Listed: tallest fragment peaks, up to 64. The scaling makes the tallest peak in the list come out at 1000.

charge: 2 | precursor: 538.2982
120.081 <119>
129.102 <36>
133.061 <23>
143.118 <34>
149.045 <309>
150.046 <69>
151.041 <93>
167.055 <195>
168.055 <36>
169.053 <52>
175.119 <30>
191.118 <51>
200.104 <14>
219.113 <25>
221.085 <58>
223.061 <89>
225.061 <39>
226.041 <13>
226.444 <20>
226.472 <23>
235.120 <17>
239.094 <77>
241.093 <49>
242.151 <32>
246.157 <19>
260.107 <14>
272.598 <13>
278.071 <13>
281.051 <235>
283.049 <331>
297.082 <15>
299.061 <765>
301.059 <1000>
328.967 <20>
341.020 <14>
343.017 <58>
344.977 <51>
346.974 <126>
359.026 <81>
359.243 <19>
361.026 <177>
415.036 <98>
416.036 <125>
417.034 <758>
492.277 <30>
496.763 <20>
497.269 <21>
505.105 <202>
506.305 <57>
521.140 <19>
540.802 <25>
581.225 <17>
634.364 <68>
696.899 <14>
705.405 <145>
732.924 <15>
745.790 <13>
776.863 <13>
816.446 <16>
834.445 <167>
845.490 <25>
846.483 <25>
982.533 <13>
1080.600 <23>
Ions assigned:
m/z 120.081: immonium F
m/z 175.119: y1
m/z 242.151: b3
m/z 246.157: y2
m/z 359.243: y3
m/z 506.305: y4
m/z 634.364: y5
m/z 705.405: y6
m/z 816.446: y7-H2O
m/z 834.445: y7
Leading candidate: AGIEAQFIAR (90%)
Mass error: -0.3 ppm; Matched intensity: 11%; Order not fixed by the main ion series: A1-I3

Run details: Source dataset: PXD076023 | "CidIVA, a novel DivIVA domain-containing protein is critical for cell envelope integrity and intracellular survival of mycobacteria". Experimental condition: organism: Mycobacterium smegmatis; material: cell lysate immunoprecipitate; treatment: anti-FLAG pull-down; time: 12 h growth. The proteins were cleaved with trypsin. Peptides were fragmented with HCD and the spectra were recorded on orbitrap.